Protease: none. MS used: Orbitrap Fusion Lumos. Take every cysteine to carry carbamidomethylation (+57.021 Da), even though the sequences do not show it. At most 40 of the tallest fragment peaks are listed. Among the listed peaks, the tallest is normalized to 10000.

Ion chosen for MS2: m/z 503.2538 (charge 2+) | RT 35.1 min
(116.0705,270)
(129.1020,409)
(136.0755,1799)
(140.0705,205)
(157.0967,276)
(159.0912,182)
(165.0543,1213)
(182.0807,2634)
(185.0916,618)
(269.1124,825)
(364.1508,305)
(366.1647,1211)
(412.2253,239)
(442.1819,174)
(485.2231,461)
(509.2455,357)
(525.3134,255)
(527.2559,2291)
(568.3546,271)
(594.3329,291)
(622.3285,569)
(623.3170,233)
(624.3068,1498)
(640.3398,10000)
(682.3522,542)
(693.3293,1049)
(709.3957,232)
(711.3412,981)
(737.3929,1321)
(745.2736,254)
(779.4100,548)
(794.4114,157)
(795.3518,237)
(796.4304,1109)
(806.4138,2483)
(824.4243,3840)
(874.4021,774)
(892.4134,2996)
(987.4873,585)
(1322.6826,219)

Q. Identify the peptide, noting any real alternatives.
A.
1. IPRGTDPSY: confident, 99%

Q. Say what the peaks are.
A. 136.08 = imm(Y); 157.10 = int PS-CO; 182.08 = y1; 185.09 = int PS; 269.11 = y2; 366.16 = y3; 525.31 = b5; 527.26 = int PRGTD; 622.33 = b6-H2O; 623.32 = b6-NH3; 624.31 = int PRGTDP; 640.34 = b6; 709.40 = a7; 737.39 = b7; 796.43 = a8; 806.41 = b8-H2O; 824.42 = b8; 874.40 = y8-H2O; 892.41 = y8

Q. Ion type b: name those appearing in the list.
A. b5, b6, b7 and b8.

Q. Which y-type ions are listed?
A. y1, y2, y3 and y8.

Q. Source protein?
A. Roquin-1 (RC3H1, Q5TC82, Homo sapiens), residues 508 to 516.